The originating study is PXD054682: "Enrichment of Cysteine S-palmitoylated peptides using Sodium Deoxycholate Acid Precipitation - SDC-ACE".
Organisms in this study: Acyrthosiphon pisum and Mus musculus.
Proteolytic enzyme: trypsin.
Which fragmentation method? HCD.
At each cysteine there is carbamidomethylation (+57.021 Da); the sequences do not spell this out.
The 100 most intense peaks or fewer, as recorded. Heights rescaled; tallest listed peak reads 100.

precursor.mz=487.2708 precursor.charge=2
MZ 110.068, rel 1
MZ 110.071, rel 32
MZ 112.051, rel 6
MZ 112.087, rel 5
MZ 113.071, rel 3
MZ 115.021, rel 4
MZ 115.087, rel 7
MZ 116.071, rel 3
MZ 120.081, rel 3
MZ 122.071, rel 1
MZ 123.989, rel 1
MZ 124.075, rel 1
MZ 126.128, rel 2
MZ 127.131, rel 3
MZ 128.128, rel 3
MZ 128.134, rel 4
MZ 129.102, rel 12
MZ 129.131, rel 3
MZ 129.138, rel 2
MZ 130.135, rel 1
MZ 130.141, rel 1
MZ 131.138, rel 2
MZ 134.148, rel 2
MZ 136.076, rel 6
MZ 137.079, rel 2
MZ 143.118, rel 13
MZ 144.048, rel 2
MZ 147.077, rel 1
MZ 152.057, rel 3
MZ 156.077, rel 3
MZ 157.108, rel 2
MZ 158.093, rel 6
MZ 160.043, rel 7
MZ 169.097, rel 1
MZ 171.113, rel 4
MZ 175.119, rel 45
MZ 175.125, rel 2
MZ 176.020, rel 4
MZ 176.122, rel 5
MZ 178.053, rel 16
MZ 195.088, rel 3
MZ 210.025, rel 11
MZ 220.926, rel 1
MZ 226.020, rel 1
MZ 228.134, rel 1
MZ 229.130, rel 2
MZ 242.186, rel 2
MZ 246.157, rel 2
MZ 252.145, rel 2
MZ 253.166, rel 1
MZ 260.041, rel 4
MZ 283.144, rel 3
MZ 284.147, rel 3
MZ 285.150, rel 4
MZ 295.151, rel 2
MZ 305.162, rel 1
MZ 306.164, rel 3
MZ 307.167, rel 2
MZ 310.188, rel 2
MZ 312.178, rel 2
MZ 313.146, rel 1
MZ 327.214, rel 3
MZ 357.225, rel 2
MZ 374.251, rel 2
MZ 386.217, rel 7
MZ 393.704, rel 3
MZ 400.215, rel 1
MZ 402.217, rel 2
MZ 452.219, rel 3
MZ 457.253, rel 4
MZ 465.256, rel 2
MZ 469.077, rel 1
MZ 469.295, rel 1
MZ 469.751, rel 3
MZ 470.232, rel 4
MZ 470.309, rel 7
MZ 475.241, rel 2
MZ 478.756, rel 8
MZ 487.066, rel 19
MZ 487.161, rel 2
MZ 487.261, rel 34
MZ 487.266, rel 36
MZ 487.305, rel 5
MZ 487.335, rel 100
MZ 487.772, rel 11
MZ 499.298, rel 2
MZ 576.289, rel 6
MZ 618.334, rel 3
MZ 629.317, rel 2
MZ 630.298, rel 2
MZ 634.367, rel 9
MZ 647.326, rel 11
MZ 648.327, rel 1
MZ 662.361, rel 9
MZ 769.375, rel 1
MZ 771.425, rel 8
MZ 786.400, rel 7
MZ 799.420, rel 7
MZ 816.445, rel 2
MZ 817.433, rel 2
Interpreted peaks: 175.119 -> y1, 110.071 -> Imm-H, 143.118 -> a2, 647.326 -> y5, 662.361 -> b6, 634.367 -> a6, 771.425 -> a7, 478.756 -> parent-NH3(2+), 786.400 -> y6-NH3, 799.420 -> b7, 158.093 -> y1-NH3, 136.076 -> Imm-Y, 576.289 -> y4, 112.087 -> Imm-R-NH3, 176.122 -> y1 13C, 171.113 -> b2, 327.214 -> b3, 393.704 -> y6-NH3(2+), 475.241 -> y3, 630.298 -> y5-NH3, 310.188 -> b3-NH3, 295.151 -> y2-NH3, 157.108 -> y1-H2O, 499.298 -> b5, 312.178 -> y2, 137.079 -> Imm-Y 13C, 629.317 -> y5-H2O, 402.217 -> y6(2+), 648.327 -> y5 13C, 400.215 -> b7(2+)
Proposed peptides:
- GLRATYHR (near certain, 99%)
PTMs: none
Theoretical neutral mass: 972.5253 Da
Mass error: +1.7 ppm
Bond coverage: 6 of 7
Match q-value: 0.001
Protein match: Mitochondrial pyruvate carrier 2 (Mpc2, Q9D023)
Organism: Mus musculus